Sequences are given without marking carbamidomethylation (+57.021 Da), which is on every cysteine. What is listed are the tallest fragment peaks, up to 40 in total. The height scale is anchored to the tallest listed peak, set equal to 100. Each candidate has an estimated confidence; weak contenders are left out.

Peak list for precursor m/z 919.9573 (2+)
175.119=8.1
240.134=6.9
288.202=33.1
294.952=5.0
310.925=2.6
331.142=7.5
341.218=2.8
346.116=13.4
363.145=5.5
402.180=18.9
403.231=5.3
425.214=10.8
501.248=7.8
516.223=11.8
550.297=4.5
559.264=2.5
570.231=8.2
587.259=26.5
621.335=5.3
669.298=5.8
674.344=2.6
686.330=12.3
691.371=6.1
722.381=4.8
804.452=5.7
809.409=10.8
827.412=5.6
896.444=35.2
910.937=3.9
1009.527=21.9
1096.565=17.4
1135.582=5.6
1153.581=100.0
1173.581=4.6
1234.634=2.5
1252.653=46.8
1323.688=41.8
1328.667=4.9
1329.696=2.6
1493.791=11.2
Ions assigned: 175.119 -> y1; 288.202 -> y2; 403.231 -> y3; 550.297 -> y4; 621.335 -> y5; 722.381 -> y6; 809.409 -> y7; 896.444 -> y8; 1009.527 -> y9; 1096.565 -> y10; 1153.581 -> y11; 1252.653 -> y12; 1323.688 -> y13; 1493.791 -> y14; 827.412 -> y15²⁺; 346.116 -> b3; 516.223 -> b4; 587.259 -> b5; 686.330 -> b6; 559.264 -> b11²⁺; 1135.582 -> y11-H2O; 1234.634 -> y12-H2O; 570.231 -> b5-NH3; 669.298 -> b6-NH3; 331.142 -> internal CK[+42.0106]; 341.218 -> internal K[+42.0106]AV; 402.180 -> internal ACK[+42.0106]; 501.248 -> internal CK[+42.0106]AV
Interpretation: NACK[+42.0106]AVGSISSTAFDIR
Confidence in the match: near certain, 98%
Precursor mass error: +0.4 ppm
Backbone bonds with an ion: 15 of 16
Protein match: Clustered mitochondria protein homolog (CLUH, O75153)
Species: Homo sapiens

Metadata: The biological material was derived from Homo sapiens. Sample details: run type: fraction series; strain: Jurkat; material: cell lysate; extract: ubiquitinated peptides (COFRADIC enrichment); method: Q Exactive. Digestion of the proteins employed trypsin. Fragmentation used: HCD.